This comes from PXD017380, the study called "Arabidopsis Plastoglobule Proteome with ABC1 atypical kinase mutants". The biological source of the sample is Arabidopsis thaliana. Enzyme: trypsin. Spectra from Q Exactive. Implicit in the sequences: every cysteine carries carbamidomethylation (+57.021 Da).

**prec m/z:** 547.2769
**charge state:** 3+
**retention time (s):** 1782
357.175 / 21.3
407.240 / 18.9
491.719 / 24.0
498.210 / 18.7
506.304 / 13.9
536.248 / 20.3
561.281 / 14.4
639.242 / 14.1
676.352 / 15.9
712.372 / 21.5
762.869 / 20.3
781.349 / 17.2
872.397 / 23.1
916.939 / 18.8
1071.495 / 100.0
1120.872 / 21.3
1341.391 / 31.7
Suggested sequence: VQDLLAQCGEHLEK
Confidence: toss-up
Assignments: int(QDL) at 357.175 | y8-H2O++ at 491.719 | y9++ at 536.248 | y6+ at 712.372 | y7+ at 872.397 | y9+ at 1071.495